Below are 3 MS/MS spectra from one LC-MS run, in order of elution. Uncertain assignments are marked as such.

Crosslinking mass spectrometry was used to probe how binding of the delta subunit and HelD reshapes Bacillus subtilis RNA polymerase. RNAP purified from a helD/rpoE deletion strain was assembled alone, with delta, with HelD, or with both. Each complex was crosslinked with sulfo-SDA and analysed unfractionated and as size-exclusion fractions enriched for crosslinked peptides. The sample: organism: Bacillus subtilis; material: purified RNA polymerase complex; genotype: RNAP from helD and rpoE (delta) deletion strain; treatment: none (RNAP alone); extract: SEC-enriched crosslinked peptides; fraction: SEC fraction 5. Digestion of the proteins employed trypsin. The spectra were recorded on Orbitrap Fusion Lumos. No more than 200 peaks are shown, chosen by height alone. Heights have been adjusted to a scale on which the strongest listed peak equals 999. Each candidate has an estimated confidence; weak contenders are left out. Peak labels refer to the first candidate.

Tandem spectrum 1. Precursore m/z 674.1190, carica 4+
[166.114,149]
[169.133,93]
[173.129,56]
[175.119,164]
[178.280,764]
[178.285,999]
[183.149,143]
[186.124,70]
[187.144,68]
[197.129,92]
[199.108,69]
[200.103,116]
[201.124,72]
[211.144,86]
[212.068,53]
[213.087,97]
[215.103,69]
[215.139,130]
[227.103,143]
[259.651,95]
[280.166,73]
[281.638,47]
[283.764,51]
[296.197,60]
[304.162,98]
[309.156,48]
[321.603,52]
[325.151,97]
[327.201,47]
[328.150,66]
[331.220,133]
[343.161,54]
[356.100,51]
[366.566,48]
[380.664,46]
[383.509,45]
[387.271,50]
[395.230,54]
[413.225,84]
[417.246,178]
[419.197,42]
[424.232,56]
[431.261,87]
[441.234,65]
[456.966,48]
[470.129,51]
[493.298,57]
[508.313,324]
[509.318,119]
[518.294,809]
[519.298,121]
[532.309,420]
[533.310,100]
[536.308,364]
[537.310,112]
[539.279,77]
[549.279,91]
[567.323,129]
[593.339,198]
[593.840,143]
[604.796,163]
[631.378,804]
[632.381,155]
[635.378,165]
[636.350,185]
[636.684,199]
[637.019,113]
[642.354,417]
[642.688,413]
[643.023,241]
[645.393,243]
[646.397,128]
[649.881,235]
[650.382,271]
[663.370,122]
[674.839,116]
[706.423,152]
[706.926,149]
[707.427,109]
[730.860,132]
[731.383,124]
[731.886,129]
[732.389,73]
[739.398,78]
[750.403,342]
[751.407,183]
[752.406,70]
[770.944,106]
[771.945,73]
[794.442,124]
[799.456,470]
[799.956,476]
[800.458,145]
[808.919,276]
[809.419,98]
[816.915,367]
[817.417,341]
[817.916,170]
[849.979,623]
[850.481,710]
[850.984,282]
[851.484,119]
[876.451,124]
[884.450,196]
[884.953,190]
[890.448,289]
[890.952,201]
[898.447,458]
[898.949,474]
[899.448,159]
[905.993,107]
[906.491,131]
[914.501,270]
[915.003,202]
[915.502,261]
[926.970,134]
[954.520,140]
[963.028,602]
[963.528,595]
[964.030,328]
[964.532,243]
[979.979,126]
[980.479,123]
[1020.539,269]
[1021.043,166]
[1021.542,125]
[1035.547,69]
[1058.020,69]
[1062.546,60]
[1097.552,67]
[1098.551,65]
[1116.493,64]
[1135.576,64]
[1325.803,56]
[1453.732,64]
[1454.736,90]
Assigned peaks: no ion series assigned
Likeliest peptide: unidentified

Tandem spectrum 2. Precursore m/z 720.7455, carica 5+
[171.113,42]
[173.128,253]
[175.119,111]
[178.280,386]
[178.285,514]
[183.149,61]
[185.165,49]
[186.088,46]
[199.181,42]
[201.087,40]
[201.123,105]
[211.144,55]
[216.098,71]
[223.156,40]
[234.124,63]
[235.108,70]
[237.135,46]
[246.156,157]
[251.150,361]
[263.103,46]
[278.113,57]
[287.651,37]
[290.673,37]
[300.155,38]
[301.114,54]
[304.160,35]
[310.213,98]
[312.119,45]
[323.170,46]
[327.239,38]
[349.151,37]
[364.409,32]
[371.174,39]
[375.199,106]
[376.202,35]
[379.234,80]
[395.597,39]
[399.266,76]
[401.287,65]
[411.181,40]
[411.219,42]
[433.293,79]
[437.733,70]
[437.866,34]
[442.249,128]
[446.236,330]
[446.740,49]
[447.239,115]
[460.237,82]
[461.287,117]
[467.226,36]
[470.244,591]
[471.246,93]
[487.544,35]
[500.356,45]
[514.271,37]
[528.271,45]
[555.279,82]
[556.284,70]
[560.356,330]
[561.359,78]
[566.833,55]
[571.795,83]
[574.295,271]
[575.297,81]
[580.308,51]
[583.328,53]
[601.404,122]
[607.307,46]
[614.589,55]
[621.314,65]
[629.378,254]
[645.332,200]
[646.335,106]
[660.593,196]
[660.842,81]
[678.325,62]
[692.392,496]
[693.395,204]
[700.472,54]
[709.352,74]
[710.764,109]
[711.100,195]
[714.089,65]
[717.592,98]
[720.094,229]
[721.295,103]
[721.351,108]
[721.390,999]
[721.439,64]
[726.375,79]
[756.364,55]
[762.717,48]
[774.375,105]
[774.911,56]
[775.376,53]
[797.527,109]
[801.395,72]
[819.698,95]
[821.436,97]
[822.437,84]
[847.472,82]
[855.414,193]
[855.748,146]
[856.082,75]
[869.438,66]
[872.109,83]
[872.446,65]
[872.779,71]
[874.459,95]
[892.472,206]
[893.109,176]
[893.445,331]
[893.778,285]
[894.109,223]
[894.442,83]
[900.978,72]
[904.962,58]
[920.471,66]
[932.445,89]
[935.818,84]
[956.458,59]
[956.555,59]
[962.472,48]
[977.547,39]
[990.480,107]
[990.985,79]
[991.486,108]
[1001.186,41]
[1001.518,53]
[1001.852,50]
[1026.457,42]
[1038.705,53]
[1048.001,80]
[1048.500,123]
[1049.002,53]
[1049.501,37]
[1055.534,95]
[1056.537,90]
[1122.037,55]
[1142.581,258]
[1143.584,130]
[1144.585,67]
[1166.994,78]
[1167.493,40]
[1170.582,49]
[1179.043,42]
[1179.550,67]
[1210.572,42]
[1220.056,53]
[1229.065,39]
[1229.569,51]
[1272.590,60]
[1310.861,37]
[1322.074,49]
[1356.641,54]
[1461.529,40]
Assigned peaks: no ion series assigned
Likeliest peptide: unassigned

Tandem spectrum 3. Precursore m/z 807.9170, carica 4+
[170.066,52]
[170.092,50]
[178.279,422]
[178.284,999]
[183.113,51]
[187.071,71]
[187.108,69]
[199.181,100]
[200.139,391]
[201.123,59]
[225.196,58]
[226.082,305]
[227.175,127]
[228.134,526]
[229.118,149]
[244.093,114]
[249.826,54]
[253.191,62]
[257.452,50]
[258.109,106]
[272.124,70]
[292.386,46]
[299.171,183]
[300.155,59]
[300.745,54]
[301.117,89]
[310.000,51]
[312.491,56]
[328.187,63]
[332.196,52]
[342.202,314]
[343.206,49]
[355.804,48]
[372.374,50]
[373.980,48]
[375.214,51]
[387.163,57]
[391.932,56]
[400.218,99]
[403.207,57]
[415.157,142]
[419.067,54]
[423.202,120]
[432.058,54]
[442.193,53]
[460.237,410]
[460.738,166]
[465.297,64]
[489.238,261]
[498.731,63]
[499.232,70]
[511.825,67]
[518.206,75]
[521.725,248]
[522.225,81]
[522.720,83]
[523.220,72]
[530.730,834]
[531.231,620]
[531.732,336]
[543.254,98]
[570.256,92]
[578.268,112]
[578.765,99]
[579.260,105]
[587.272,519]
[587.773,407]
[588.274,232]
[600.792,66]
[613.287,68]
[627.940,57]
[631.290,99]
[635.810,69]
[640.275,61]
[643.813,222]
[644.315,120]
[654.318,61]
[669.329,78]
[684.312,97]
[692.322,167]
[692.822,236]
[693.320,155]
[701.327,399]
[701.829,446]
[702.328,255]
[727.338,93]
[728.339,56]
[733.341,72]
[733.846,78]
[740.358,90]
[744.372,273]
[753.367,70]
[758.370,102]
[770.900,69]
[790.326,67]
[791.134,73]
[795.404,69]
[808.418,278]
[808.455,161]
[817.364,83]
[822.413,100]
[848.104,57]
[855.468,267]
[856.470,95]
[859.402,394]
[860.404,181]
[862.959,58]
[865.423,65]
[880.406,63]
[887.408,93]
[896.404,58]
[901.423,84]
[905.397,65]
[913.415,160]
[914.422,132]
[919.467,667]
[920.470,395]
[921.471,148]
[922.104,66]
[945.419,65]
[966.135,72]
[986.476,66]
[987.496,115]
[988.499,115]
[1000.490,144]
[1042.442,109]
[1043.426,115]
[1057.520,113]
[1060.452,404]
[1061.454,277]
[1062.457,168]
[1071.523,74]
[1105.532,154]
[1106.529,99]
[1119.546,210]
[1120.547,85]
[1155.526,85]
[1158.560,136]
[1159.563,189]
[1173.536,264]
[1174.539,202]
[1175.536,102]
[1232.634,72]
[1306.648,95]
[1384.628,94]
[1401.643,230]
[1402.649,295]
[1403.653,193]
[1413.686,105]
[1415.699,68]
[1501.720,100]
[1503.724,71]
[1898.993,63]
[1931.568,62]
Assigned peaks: no ion series assigned
Likeliest peptide: not identified